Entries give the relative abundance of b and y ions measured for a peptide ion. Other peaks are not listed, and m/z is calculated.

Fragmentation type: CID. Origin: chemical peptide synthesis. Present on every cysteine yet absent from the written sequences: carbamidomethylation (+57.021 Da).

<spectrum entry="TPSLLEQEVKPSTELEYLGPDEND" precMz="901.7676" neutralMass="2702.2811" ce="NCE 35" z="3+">
<mz_values>399.224 492.157 512.308 563.311 589.210 641.350 646.231 655.354 759.316 769.409 770.399 826.941 853.891 891.462 922.379 967.947 972.994 997.520 1029.536 1031.976 1051.422 1058.046 1096.498 1106.573 1125.615 1164.086 1164.505 1209.582 1253.098 1285.629 1293.548 1301.624 1410.747 1539.790 1578.681</mz_values>
<intensity_values>3.79 0.49 3.12 0.92 10.71 3.81 65.97 4.59 20.72 7.67 16.93 16.63 17.98 28.69 21.35 1.06 15.05 17.31 100.00 4.67 5.58 9.42 2.03 1.63 15.41 4.08 3.87 2.93 2.11 6.65 3.14 0.36 1.00 0.87 3.30</intensity_values>
<ion>"b4+" "y4+" "b5+" "b10++" "y5+" "b6+" "y6+" "b12++" "y7+" "b7+" "b14++" "b15++" "y15++" "b16++" "y8+" "y17++" "b17++" "b9+" "b18++" "y18++" "y9+" "b19++" "y19++" "b20++" "b10+" "b21++" "y10+" "y21++" "y22++" "b23++" "y11+" "y23++" "b13+" "b14+" "y14+"</ion>
</spectrum>

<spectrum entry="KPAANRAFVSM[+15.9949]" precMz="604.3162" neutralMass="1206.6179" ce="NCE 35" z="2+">
<mz_values>226.155 253.085 297.192 319.690 352.154 355.209 363.684 368.229 428.743 456.224 478.277 482.272 491.742 499.222 521.793 540.269 570.259 638.373 709.410 726.360 840.403 856.479 911.440 955.547 982.477 1042.579 1079.530</mz_values>
<intensity_values>13.65 35.42 2.82 0.24 10.11 0.51 0.42 4.91 9.63 4.54 49.39 5.81 2.08 8.65 56.05 100.00 3.44 7.35 9.40 17.41 18.76 19.57 27.39 36.25 43.16 19.09 63.38</intensity_values>
<ion>"b2+" "y2+" "b3+" "b6++" "y3+" "b7++" "y6++" "b4+" "b8++" "y8++" "b9++" "b5+" "y9++" "y4+" "b10++" "y10++" "y5+" "b6+" "b7+" "y6+" "y7+" "b8+" "y8+" "b9+" "y9+" "b10+" "y10+"</ion>
</spectrum>

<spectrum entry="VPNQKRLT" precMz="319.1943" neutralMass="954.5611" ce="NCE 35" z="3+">
<mz_values>120.066 195.129 197.128 233.150 259.176 284.166 311.171 323.206 362.217 380.227 389.251 418.759 428.754 439.230 517.346 567.325 645.404 759.447</mz_values>
<intensity_values>0.16 0.01 0.50 0.06 0.11 0.14 0.05 0.02 0.07 3.47 0.20 0.83 100.00 0.03 0.10 0.01 0.04 0.01</intensity_values>
<ion>"y1+" "y3++" "b2+" "y2+" "y4++" "b5++" "b3+" "y5++" "b6++" "y6++" "y3+" "b7++" "y7++" "b4+" "y4+" "b5+" "y5+" "y6+"</ion>
</spectrum>

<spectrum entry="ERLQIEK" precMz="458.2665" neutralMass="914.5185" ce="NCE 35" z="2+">
<mz_values>147.113 259.153 264.150 276.155 286.151 320.692 385.214 389.239 393.745 399.235 517.298 527.294 630.382 640.378 769.420 786.483</mz_values>
<intensity_values>15.39 3.17 1.12 10.00 5.00 1.60 2.41 9.74 76.66 3.23 2.53 26.03 9.43 58.01 100.00 1.57</intensity_values>
<ion>"y1+" "y4++" "b4++" "y2+" "b2+" "b5++" "b6++" "y3+" "y6++" "b3+" "y4+" "b4+" "y5+" "b5+" "b6+" "y6+"</ion>
</spectrum>

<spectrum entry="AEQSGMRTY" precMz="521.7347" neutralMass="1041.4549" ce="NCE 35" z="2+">
<mz_values>182.081 201.087 283.129 314.150 329.146 357.666 380.674 416.178 421.695 431.198 439.230 473.199 486.216 570.270 604.240 627.292 714.324 760.341 842.383 861.388</mz_values>
<intensity_values>17.61 26.42 28.78 0.61 24.56 0.23 1.14 22.75 100.00 20.21 39.84 12.40 7.22 27.69 19.70 55.66 91.70 38.62 46.88 31.59</intensity_values>
<ion>"y1+" "b2+" "y2+" "y5++" "b3+" "y6++" "b7++" "b4+" "y7++" "b8++" "y3+" "b5+" "y8++" "y4+" "b6+" "y5+" "y6+" "b7+" "y7+" "b8+"</ion>
</spectrum>

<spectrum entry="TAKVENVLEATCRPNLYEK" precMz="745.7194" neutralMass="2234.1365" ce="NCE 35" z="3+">
<mz_values>220.113 265.153 276.155 301.187 322.174 382.203 400.255 428.250 439.219 460.253 492.772 528.290 529.298 540.269 552.303 578.814 590.793 626.311 643.341 658.829 666.346 690.832 736.880 763.398 785.406 796.909 842.428 853.930 855.493 898.970 918.451 919.500 967.986 980.501 984.536 1032.033 1045.023 1055.573 1079.530 1156.621 1180.578 1251.615 1316.651 1380.658 1472.753 1493.742</mz_values>
<intensity_values>0.03 0.37 1.19 2.04 0.28 2.52 8.94 0.40 2.59 0.95 0.82 1.01 3.92 1.21 1.27 0.63 3.06 13.66 2.37 1.90 1.31 5.88 16.85 3.66 0.71 6.99 1.58 25.68 6.10 6.13 87.01 20.17 100.00 6.88 2.46 26.46 13.29 2.30 0.95 0.56 1.91 1.81 0.22 0.95 0.25 0.36</intensity_values>
<ion>"y3++" "b5++" "y2+" "b3+" "b6++" "y6++" "b4+" "b8++" "y3+" "y7++" "b9++" "b10++" "b5+" "y8++" "y4+" "b11++" "y9++" "y10++" "b6+" "b12++" "y5+" "y11++" "b13++" "y6+" "b14++" "y13++" "b15++" "y14++" "b8+" "b16++" "y15++" "y7+" "y16++" "b17++" "b9+" "y17++" "b18++" "b10+" "y8+" "b11+" "y9+" "y10+" "b12+" "y11+" "b13+" "y12+"</ion>
</spectrum>

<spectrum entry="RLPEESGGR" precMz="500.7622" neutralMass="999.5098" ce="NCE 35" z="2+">
<mz_values>175.119 232.140 253.122 270.192 289.162 313.169 317.643 366.170 367.245 376.194 385.196 422.712 496.288 505.237 625.330 634.279 712.362 731.332 769.384 826.405 844.416</mz_values>
<intensity_values>24.01 1.96 11.85 21.36 6.30 3.82 5.17 19.04 8.01 89.79 14.42 38.48 15.73 10.27 100.00 12.70 17.96 77.15 15.53 36.69 48.10</intensity_values>
<ion>"y1+" "y2+" "y5++" "b2+" "y3+" "b5++" "y6++" "y7++" "b3+" "y4+" "b7++" "y8++" "b4+" "y5+" "b5+" "y6+" "b6+" "y7+" "b7+" "b8+" "y8+"</ion>
</spectrum>